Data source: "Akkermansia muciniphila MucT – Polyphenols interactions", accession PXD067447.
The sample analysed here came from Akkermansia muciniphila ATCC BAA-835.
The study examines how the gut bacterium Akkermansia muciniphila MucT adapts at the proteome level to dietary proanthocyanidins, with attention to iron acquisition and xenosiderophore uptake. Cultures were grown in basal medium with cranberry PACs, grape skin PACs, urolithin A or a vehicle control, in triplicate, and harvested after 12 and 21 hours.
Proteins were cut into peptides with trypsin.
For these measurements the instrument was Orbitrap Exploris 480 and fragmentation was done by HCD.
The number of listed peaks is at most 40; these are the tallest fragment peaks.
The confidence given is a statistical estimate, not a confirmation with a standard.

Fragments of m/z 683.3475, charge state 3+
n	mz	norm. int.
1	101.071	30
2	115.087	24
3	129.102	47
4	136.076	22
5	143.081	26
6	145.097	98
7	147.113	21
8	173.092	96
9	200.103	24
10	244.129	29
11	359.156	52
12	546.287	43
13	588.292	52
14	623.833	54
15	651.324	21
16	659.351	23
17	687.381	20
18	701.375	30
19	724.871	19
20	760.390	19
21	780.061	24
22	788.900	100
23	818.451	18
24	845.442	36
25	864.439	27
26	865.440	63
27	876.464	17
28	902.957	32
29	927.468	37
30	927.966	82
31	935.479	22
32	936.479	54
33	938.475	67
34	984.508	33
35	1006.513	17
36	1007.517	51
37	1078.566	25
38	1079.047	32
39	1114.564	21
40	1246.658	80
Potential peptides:
  TAADIGAMAPGYKNPWKEK (confidence 99%)
Elemental formula: C92H142N24O27S | Calculated mass: 2047.0197 Da | Protein: ATP-dependent nuclease subunit B-like protein (Amuc_1562, B2ULJ6) | Location: 618-636 | Protein's organism: Akkermansia muciniphila | Neutral mass: 2047.021 Da | Order taken from the database: T1-A2, P10-N14, P15-E18
Interpreted peaks:
| m/z | ion |
|---|---|
| 115.087 | int(AA-CO) |
| 129.102 | y1-H2O |
| 136.076 | Y immonium |
| 143.081 | int(AA) |
| 145.097 | a2 |
| 147.113 | y1 |
| 173.092 | b2 |
| 244.129 | b3 |
| 359.156 | b4 |
| 623.833 | y10²⁺ |
| 659.351 | y11²⁺ |
| 687.381 | y5 |
| 724.871 | y12²⁺ |
| 760.390 | y13²⁺ |
| 788.900 | y14²⁺ |
| 845.442 | y15²⁺ |
| 902.957 | y16²⁺ |
| 938.475 | y17²⁺ |
| 1246.658 | y10 |